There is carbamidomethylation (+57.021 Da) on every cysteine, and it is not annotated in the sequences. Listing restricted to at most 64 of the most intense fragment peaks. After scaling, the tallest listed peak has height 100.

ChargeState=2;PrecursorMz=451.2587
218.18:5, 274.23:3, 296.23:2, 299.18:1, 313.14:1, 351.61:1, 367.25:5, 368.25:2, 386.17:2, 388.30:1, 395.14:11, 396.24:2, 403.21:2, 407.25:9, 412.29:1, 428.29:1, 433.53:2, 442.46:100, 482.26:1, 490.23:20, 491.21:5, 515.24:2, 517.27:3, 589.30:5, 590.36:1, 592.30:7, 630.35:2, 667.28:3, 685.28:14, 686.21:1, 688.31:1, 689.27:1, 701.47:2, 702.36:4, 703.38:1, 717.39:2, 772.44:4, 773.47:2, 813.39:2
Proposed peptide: QALVSEVR
ID confidence: firm
Modifications: none
Theoretical neutral mass: 900.5029 Da
Share of listed intensity explained: 71%
Backbone bonds with an ion: 4 of 7
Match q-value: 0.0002
Observed mass: 900.503 Da
Assignments: 442.46 (parent-H2O++), 490.23 (y4+), 685.28 (y6-NH3+), 395.14 (b4-NH3+), 589.30 (y5+), 491.21 (y4+ M+1), 702.36 (y6+), 274.23 (y2+), 396.24 (b4-NH3+ M+1), 590.36 (y5+ M+1), 703.38 (y6+ M+1), 686.21 (y6-NH3+ M+1)

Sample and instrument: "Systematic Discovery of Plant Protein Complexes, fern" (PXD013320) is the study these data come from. This one is from Ceratopteris richardii. Conditions of this sample: run type: fraction series; material: frond extract; extract: native extract, size exclusion chromatography. The protease here was trypsin. MS used: Orbitrap Fusion. Expect fragment mass errors of up to 0.5 m/z.